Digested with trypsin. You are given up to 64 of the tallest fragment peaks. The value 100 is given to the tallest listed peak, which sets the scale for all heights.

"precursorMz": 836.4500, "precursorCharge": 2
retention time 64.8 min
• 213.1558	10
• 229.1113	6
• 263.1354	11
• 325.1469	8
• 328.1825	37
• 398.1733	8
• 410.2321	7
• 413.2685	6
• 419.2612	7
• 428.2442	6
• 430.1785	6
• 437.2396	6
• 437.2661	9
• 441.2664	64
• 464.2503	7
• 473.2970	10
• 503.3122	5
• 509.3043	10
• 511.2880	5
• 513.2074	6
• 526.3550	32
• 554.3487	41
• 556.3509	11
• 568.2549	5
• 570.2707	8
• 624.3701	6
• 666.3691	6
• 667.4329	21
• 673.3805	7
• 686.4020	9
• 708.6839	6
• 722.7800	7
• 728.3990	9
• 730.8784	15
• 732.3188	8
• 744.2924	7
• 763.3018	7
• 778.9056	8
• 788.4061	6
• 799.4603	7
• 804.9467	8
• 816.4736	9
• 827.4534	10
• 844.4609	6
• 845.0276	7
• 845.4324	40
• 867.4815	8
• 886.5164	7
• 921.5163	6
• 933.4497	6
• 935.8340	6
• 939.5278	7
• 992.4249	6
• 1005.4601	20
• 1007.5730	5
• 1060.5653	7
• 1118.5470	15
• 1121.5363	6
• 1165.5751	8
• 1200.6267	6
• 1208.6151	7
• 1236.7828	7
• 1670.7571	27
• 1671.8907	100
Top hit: IDVLIIC(cam)GGSATDLPK, probability 90%
Modifications: carbamidomethylation on C7; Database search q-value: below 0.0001
Assignments:
• 213.1558	10 "?"
• 229.1113	6 "?"
• 263.1354	11 "?"
• 325.1469	8 "?"
• 328.1825	37 "b3"
• 398.1733	8 "?"
• 410.2321	7 "?"
• 413.2685	6 "a4"
• 419.2612	7 "?"
• 428.2442	6 "?"
• 430.1785	6 "?"
• 437.2396	6 "?"
• 437.2661	9 "?"
• 441.2664	64 "b4"
• 464.2503	7 "?"
• 473.2970	10 "?"
• 503.3122	5 "?"
• 509.3043	10 "?"
• 511.2880	5 "?"
• 513.2074	6 "?"
• 526.3550	32 "a5"
• 554.3487	41 "b5"
• 556.3509	11 "?"
• 568.2549	5 "?"
• 570.2707	8 "?"
• 624.3701	6 "?"
• 666.3691	6 "?"
• 667.4329	21 "b6"
• 673.3805	7 "?"
• 686.4020	9 "?"
• 708.6839	6 "?"
• 722.7800	7 "?"
• 728.3990	9 "?"
• 730.8784	15 "?"
• 732.3188	8 "?"
• 744.2924	7 "?"
• 763.3018	7 "?"
• 778.9056	8 "?"
• 788.4061	6 "y8"
• 799.4603	7 "?"
• 804.9467	8 "?"
• 816.4736	9 "?"
• 827.4534	10 "b7"
• 844.4609	6 "?"
• 845.0276	7 "?"
• 845.4324	40 "y9"
• 867.4815	8 "?"
• 886.5164	7 "?"
• 921.5163	6 "?"
• 933.4497	6 "?"
• 935.8340	6 "?"
• 939.5278	7 "?"
• 992.4249	6 "?"
• 1005.4601	20 "y10"
• 1007.5730	5 "?"
• 1060.5653	7 "?"
• 1118.5470	15 "y11"
• 1121.5363	6 "?"
• 1165.5751	8 "?"
• 1200.6267	6 "b12"
• 1208.6151	7 "?"
• 1236.7828	7 "?"
• 1670.7571	27 "?"
• 1671.8907	100 "precursor"